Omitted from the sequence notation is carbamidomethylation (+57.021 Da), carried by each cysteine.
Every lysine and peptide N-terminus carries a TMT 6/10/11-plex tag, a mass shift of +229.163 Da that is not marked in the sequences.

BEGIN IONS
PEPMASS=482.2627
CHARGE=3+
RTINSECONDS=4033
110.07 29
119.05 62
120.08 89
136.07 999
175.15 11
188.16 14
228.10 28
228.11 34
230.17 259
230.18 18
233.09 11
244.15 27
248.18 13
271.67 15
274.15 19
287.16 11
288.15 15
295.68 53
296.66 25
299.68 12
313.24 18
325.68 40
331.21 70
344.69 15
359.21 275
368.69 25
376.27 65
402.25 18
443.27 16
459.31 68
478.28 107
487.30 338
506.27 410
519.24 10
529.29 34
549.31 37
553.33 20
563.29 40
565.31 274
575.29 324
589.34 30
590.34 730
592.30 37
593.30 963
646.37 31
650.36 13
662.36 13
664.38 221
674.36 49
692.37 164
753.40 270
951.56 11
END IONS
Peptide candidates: {"EFSVYMT[Dehydrated]K": 0.90}
Molecular formula: C62[13C]8H107N11[15N]2O17S
Backbone bonds with an ion: 7 of 7
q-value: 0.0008
Protein match: Aspartate aminotransferase, mitochondrial (Got2, P05202)
Location: 397-404
Organism: Mus musculus
Measured neutral mass: 1443.766 Da
Peak annotations: 120.08 Imm-F; 136.07 Imm-Y; 230.17 tag ion; 287.16 y(3)-17^2; 295.68 y(3)^2; 331.21 a(1); 359.21 b(1); 368.69 y(4)-17^2; 376.27 y(1); 459.31 y(2); 478.28 a(2); 506.27 b(2); 565.31 a(3); 575.29 b(3)-18; 590.34 y(3); 593.30 b(3); 664.38 a(4); 674.36 b(4)-18; 692.37 b(4); 753.40 y(4)

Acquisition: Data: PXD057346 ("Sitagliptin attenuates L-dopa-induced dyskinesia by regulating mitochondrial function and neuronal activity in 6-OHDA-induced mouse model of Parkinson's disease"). Taxonomy: Mus musculus. The sample: run type: fraction series; material: striatum; mixed conditions: vehicle + L-dopa and sitagliptin + L-dopa; fraction: fraction 09. Digestion: trypsin. The mass spectrometer used was Orbitrap Exploris 240, with HCD as the fragmentation method.